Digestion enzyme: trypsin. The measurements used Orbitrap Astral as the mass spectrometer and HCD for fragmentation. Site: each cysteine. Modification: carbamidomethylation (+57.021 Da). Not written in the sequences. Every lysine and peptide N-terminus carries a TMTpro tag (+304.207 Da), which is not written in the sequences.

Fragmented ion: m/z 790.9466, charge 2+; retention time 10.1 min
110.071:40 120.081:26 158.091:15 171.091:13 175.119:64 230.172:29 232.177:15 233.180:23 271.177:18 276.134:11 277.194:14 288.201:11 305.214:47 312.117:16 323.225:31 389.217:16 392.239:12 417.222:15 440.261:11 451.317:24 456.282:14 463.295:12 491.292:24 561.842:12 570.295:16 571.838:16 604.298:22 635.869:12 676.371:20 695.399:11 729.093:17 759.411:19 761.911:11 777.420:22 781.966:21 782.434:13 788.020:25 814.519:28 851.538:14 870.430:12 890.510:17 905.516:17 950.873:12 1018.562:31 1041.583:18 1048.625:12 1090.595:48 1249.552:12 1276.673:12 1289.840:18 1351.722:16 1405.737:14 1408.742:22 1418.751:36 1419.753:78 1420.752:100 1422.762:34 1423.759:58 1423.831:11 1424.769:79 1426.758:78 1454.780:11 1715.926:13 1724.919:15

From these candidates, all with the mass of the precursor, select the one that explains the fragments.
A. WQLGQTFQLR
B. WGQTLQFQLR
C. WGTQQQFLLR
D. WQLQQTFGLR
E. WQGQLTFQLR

Choice B, WGQTLQFQLR.

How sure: very strong, 99%
Annotated peaks:
175.119,y1 +R
288.201,y2 +L
905.516,y7
1090.595,y9 +GQ
491.292,b1 +W
676.371,b3 +GQ
777.420,b4 +T
890.510,b5 +L
1018.562,b6 +Q
158.091,y1-NH3
271.177,y2-NH3
759.411,b4-H2O
1276.673,b8-NH3
463.295,a1
782.434,precursor-NH3++
389.217,int. LQF
120.081,Imm-F
305.214,whole tag